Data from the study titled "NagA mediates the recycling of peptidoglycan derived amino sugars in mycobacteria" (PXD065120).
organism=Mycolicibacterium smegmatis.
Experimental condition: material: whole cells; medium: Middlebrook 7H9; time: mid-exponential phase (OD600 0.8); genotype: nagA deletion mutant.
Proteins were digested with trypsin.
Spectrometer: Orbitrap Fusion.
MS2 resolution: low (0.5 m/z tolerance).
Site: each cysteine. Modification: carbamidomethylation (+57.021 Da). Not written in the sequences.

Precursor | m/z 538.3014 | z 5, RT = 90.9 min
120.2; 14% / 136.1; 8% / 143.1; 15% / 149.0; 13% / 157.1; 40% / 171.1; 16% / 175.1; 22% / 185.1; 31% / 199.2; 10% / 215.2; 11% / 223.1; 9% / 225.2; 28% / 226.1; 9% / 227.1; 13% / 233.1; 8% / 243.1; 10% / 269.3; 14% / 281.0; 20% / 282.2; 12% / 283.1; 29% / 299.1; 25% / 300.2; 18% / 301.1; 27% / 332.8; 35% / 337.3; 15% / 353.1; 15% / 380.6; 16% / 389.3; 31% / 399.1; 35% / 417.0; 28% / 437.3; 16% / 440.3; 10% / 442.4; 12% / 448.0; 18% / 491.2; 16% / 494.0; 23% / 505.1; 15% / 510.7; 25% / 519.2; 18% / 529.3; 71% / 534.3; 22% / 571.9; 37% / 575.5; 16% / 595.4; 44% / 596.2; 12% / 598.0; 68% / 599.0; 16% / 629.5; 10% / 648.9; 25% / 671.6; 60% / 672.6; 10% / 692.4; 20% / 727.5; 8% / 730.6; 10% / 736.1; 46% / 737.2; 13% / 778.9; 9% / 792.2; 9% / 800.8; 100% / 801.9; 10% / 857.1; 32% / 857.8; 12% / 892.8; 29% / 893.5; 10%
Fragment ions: 175.1 y1 +R, 442.4 y4 +PVA, 494.0 y9++, 529.3 y10++ +A, 598.0 y11++ +H, 671.6 y12++ +F, 736.1 y13++ +E, 491.2 y13+++, 800.8 y14++ +E, 857.1 y15++ +L, 571.9 y15+++, 892.8 y16++ +A, 595.4 y16+++, 225.2 b2 +SH, 353.1 b3 +K, 692.4 b6 +PEL, 157.1 y1-H2O, 120.2 imm F
What it could be:
1) SHKPELLVALEEFHALAGFRPVAR (confidence 99%)
Modifications: none
Formula: C124H195N35O32
Theoretical neutral mass: 2686.4707 Da
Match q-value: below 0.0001
Protein match: mannose-6-phosphate isomerase (manA, I7G517)
Organism: Mycolicibacterium smegmatis